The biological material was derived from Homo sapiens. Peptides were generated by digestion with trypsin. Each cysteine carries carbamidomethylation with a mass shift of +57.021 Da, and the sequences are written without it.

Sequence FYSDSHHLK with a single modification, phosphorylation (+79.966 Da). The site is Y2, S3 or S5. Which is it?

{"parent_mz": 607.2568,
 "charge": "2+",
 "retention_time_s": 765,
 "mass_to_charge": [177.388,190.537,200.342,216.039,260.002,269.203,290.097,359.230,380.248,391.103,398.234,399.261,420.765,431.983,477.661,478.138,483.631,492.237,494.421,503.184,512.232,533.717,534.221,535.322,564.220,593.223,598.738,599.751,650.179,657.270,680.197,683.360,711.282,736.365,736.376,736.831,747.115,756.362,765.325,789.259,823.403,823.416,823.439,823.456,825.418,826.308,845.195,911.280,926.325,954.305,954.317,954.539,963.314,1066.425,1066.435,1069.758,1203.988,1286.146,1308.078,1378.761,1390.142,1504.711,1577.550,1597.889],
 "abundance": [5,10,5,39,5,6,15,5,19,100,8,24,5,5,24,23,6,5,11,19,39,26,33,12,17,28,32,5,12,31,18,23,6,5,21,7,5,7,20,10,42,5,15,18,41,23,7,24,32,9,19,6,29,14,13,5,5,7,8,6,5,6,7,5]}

The modification is located at Y2, i.e. FY[Phospho]SDSHHLK. There is a fit between b2 at 391.103 and y7 at 823.403 and Y2, and none between b2 at 391.103 and y7 at 823.403 and S3. A modification at Y2 accounts for b2 at 391.103, b3 at 478.138 and y7 at 823.403, whereas one at S5 does not.

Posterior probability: 99%
Assignments:
  290.097 internal-SDS
  391.103 b2
  477.661 b7++
  478.138 b3
  533.717 y8++
  534.221 y8++ isotope
  598.738 parent-NH3++
  680.197 b5
  736.376 y6
  823.403 y7
  926.325 a7
  954.317 b7
  1066.435 y8